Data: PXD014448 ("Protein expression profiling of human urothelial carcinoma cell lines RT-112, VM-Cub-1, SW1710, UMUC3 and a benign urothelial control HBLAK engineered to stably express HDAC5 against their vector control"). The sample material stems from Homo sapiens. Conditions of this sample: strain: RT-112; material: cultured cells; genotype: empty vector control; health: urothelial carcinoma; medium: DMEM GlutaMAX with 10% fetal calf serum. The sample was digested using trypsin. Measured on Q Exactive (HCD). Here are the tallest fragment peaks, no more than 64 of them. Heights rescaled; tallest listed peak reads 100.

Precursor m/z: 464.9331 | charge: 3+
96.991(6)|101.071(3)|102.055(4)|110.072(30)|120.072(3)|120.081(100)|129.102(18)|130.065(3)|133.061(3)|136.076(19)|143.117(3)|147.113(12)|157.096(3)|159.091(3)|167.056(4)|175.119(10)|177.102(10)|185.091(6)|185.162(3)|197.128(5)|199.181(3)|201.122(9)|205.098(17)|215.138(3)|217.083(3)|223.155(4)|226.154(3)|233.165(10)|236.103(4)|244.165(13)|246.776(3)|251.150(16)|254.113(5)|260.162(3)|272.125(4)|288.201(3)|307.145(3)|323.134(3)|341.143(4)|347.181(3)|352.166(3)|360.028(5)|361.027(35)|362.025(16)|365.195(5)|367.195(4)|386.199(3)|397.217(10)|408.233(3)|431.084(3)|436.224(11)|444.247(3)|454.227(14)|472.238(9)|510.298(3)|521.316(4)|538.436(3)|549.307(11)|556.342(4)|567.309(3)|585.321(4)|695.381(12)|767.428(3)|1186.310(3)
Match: SPSSLLIANLHLQ
Assignment confidence: 99%
Other possibilities: n/a
Modifications: none | Elemental formula: C62H105N17O19 | Theoretical neutral mass: 1391.7773 Da | Precursor error: +0.1 ppm | Share of listed intensity explained: 23% | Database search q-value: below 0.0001 | Taxon: Homo sapiens
Identified fragments:
- y2, 260.162
- y3, 397.217
- y4, 510.298
- y6, 695.381
- b2, 185.091
- b3, 272.125
- b5, 472.238
- b6, 585.321
- b11++, 567.309
- b3-H2O, 254.113
- b4-H2O, 341.143
- b5-H2O, 454.227
- a2, 157.096
- ANLH internal, 436.224
- imm Q, 101.071
- imm H, 110.072